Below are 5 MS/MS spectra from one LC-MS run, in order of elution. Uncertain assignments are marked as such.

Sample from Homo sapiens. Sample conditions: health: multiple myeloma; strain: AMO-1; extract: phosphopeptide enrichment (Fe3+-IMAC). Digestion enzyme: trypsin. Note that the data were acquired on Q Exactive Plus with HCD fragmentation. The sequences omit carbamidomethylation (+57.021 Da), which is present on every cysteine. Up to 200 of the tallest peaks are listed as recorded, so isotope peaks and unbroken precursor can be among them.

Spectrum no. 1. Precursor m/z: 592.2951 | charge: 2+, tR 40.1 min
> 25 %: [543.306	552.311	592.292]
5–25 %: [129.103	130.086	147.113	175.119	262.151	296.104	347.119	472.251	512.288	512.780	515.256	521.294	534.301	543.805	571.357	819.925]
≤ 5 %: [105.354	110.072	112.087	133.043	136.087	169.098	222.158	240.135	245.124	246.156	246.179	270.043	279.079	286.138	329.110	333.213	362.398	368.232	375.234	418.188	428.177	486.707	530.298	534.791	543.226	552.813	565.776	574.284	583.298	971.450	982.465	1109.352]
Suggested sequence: unassigned

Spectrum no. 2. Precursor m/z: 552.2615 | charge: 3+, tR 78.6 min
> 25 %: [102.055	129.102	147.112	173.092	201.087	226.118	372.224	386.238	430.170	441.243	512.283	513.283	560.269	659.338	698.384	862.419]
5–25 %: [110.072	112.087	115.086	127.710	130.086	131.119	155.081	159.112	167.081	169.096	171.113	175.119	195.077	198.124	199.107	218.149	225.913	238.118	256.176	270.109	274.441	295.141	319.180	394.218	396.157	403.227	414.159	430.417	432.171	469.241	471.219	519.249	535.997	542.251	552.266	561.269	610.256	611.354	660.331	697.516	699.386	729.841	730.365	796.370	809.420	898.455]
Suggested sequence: no reliable match

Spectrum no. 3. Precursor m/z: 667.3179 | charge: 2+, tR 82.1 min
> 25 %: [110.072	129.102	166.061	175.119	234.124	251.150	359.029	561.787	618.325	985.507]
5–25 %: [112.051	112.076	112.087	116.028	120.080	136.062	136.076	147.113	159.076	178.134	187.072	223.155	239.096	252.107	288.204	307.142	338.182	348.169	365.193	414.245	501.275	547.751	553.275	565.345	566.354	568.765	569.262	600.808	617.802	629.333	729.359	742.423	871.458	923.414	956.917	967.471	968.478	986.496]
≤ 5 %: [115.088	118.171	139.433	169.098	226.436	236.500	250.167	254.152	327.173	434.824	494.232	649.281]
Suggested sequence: LHNELQSGS[Phospho]LR - 0.80; or LHNELQS[Phospho]GSLR - 0.20
The fragments leave the site open.
Assignments (first sequence): immonium H = 110.072, immonium R-NH3 = 112.087, y1 = 175.119, a2 = 223.155, b2 = 251.150, int. HN = 252.107, y2 = 288.204, b3-NH3 = 348.169, b3 = 365.193, y4-H3PO4 = 414.245, b4 = 494.232, y5-H3PO4 = 501.275, y10-H3PO4++ = 561.787, precursor-H3PO4++ = 618.325, y6-H3PO4 = 629.333, y7-H3PO4 = 742.423, y8-H3PO4 = 871.458, y9-H3PO4 = 985.507

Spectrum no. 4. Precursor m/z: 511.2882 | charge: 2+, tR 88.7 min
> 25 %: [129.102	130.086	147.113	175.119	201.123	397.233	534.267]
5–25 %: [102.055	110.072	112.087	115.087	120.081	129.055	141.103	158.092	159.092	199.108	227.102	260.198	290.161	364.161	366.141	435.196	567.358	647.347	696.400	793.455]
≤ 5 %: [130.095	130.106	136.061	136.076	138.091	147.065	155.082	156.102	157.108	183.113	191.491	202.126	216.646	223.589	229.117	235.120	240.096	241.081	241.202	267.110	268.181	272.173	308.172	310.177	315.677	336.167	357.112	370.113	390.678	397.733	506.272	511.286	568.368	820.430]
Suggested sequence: DLPEHAVLK - 0.80
Assignments: immonium E = 102.055, immonium H = 110.072, y1-H2O = 129.102, y1-NH3 = 130.086, y1-H2O 13C = 130.106, y1 = 147.113, int. PE-CO = 199.108, a2 = 201.123, a2 13C = 202.126, int. PE = 227.102, b2 = 229.117, y2 = 260.198, int. EH = 267.110, int. HAV = 308.172, int. PEH = 364.161, y7++ = 397.233, y7++ 13C = 397.733, int. PEHA = 435.196, precursor++ = 511.286, int. PEHAV = 534.267, y5 = 567.358, int. PEHAVL = 647.347, y6 = 696.400, y7 = 793.455

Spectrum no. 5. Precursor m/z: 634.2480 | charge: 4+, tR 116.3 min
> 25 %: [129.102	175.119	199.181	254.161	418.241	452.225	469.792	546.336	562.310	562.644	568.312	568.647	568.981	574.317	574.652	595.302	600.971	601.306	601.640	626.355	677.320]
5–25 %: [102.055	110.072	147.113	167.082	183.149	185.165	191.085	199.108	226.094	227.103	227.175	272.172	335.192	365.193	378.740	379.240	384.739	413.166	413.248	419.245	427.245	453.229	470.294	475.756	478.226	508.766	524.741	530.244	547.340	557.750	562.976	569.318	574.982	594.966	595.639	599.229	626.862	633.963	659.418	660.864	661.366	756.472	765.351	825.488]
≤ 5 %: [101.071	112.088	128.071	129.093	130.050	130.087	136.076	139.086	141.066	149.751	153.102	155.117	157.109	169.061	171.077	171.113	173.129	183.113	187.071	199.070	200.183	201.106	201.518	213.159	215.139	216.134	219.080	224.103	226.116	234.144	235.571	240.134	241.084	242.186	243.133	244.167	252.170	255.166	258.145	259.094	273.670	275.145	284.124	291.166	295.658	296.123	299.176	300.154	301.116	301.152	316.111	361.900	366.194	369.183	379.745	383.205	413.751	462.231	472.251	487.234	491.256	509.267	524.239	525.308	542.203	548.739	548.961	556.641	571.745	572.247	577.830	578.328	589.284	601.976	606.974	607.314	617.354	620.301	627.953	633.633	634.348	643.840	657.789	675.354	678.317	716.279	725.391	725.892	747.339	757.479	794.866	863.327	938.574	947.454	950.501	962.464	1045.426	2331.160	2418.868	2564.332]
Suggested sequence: none found